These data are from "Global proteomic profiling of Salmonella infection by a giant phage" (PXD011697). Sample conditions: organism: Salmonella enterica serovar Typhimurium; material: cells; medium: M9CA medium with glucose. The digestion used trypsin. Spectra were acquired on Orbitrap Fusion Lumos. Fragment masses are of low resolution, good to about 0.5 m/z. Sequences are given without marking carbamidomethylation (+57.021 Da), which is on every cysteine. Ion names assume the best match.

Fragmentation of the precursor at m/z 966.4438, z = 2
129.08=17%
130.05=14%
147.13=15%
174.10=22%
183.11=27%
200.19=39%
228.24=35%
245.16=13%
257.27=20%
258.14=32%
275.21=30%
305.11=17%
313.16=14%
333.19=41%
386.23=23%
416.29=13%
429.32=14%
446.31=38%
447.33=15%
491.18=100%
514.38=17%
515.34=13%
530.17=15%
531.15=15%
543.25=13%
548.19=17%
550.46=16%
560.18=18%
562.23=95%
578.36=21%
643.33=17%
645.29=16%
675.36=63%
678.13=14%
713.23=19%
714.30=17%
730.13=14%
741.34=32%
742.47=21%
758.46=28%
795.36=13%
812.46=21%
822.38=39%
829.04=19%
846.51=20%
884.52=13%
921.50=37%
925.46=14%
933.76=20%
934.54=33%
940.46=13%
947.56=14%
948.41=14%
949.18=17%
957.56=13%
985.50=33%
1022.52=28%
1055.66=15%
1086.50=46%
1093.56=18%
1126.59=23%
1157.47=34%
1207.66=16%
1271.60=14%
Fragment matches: 147.13 y1; 275.21 y2; 491.18 y4; 562.23 y5; 675.36 y6; 822.38 y7; 985.50 y8; 1086.50 y9; 1157.47 y10; 1271.60 y11; 228.24 b2; 446.31 b3; 560.18 b4; 846.51 b7; 947.56 b8; 129.08 y1-18; 257.27 y2-18; 386.23 y3-18; 429.32 b3-17; 543.25 b4-17; 643.33 b5-18; 758.46 b6-17; 1093.56 b9-17; 200.19 a2; 957.56 parent-18^2; 447.33 b3 M+1
Best hit: LNW(diox)NTNATYM(ox)IASEQK
Conf.: probable, 90%
Mods: dioxidation on W3 and oxidation on M10 | Elemental formula: C82H126N22O30S | Mass error: -0.0 ppm | Cleavages seen: 13 of 15 | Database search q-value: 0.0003 | Neutral mass: 1930.873 Da